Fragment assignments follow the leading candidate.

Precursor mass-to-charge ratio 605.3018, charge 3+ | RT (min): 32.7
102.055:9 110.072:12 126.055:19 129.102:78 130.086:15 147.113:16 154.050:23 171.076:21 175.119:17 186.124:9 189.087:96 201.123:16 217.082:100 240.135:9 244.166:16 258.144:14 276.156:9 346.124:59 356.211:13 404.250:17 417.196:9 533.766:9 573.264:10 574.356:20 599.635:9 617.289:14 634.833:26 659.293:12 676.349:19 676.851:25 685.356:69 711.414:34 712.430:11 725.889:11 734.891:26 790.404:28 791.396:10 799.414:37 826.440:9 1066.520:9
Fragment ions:
* 147.113 = y1 +K
* 276.156 = y2 +E
* 404.250 = y3 +K
* 574.356 = y5 +GI
* 711.414 = y6 +H
* 356.211 = y6++
* 826.440 = y7 +D
* 634.833 = y11++
* 685.356 = y12++ +T
* 734.891 = y13++ +V
* 799.414 = y14++ +E
* 217.082 = b2 +SE
* 346.124 = b3 +E
* 129.102 = y1-H2O
* 130.086 = y1-NH3
* 258.144 = y2-H2O
* 1066.520 = y9-NH3
* 533.766 = y9-NH3++
* 676.349 = y12-H2O++
* 725.889 = y13-H2O++
* 790.404 = y14-H2O++
* 189.087 = a2
* 186.124 = internal-GK
* 201.123 = internal-VT
* 102.055 = immonium E
* 110.072 = immonium H
* 676.851 = y12-H2O++ isotope
Candidate sequences:
  SEEVTGKQEDHGIKEK - 0.99
Chemical formula: C75H124N22O30
Calculated monoisotopic mass: 1812.8854 Da
Mass error: -1.0 ppm
Residues whose order the peaks leave open: S1-E2, G6-E9, G12-I13

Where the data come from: Sample origin: Homo sapiens. Experimental condition: material: cell line; strain: PEO4. The proteins were cleaved with trypsin. Fragmentation was carried out by HCD.